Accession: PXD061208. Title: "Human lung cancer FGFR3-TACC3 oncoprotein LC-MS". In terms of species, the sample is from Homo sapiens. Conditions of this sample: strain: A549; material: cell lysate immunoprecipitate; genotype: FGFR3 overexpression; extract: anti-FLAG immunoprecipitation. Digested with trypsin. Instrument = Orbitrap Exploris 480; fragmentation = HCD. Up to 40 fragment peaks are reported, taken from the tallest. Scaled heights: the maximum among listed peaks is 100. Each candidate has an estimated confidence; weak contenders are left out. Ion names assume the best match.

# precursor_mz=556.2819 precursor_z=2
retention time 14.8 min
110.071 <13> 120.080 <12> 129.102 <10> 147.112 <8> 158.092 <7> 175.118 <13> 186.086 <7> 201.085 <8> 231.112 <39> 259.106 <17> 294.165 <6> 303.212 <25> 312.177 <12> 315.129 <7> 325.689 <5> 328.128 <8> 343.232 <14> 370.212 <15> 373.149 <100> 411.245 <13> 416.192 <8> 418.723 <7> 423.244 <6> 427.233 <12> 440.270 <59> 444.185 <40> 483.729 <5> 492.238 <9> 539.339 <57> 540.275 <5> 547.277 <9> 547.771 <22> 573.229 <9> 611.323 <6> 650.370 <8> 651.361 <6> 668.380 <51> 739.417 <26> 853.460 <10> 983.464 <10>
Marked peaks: 110.07 = immonium H, 120.08 = immonium F, 129.10 = y1-H2O, 147.11 = y1, 158.09 = internal NA-CO, 186.09 = internal NA, 201.09 = internal AE, 231.11 = a2, 259.11 = b2, 294.17 = internal HR, 303.21 = y2, 315.13 = internal NAE, 325.69 = y5-H2O^2+, 370.21 = y6^2+, 373.15 = b3, 416.19 = a4, 418.72 = y7-NH3^2+, 423.24 = y3-NH3, 427.23 = y7^2+, 440.27 = y3, 444.19 = b4, 539.34 = y4, 547.28 = parent-H2O^2+, 547.77 = parent-NH3^2+, 573.23 = b5, 650.37 = y5-H2O, 668.38 = y5, 739.42 = y6, 853.46 = y7
Best match: (pyro)-EFNAEVHRK
Estimated probability: 75%